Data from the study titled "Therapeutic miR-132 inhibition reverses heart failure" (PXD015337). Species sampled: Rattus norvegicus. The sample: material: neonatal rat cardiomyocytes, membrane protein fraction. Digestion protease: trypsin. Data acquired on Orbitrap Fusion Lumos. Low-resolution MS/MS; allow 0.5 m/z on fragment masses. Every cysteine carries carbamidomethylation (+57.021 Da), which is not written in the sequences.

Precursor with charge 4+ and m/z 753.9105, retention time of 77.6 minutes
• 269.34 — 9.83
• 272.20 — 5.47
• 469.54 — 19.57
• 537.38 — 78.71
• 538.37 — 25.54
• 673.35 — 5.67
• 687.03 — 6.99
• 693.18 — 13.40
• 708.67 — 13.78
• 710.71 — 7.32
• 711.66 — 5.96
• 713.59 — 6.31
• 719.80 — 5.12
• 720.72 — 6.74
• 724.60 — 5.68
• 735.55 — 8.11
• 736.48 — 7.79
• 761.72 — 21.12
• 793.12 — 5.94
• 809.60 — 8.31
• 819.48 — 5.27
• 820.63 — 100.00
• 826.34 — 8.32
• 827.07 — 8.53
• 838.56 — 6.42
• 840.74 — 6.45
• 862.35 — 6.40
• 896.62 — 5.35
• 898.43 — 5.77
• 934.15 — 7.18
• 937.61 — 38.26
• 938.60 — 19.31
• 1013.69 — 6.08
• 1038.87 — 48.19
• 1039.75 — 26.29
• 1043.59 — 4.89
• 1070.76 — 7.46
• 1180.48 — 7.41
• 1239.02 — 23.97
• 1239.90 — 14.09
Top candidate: KPAAGLSAAAVPPAAAAPLLDFSSDSVPPAPR [0.60]
Measured neutral mass: 3011.613 Da
Ion assignments:
272.20 → y2+
537.38 → y5+
1038.87 → y21++
937.61 → b11+
469.54 → b11++
708.67 → b17++
1239.02 → b27++
269.34 → a3+ or y5++
938.60 → b11+ M+1